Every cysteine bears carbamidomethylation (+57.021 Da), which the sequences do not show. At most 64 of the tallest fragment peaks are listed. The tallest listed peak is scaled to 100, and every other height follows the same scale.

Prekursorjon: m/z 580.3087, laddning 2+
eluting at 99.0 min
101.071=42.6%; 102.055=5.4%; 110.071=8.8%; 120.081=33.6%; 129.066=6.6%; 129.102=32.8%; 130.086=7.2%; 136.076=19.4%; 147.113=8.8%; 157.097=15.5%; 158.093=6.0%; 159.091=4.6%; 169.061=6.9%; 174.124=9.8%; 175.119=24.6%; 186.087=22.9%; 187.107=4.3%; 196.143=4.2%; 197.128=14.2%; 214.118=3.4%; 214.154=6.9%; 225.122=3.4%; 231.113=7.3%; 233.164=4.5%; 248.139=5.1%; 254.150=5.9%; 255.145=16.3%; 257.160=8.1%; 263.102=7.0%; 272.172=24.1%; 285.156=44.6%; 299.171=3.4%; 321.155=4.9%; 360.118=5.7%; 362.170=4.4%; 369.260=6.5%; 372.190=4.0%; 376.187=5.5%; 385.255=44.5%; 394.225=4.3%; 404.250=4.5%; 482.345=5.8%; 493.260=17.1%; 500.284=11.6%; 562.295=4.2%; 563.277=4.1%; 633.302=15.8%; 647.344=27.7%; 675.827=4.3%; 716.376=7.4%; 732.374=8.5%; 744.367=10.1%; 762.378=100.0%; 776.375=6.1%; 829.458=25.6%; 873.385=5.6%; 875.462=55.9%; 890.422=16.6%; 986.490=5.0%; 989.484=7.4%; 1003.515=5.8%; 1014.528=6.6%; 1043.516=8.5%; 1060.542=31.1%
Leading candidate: VGQIS(fo)FDLPR (fairly high, 90%)
Mods: formylation on S5
Theoretical neutral mass: 1158.6033 Da
Cleavages seen: 8 of 9
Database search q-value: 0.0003
Species: Mus musculus
Peak labels: {"101.07": "Imm-Q", "120.08": "Imm-F", "129.10": "a2", "157.10": "b2", "158.09": "y1-NH3", "175.12": "y1", "186.09": "int. GQ", "255.15": "y2-NH3", "257.16": "a3", "263.10": "int. S(fo)F", "272.17": "y2", "285.16": "b3", "299.17": "int. GQI", "376.19": "int. IS(fo)F", "385.26": "y3", "493.26": "y8-H2O++", "500.28": "y4", "744.37": "y6-H2O", "762.38": "y6", "875.46": "y7", "986.49": "y8-NH3", "1003.52": "y8", "1043.52": "y9-NH3", "1060.54": "y9"}

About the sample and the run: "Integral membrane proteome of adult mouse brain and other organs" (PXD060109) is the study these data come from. Sample from Mus musculus. Digestion: trypsin.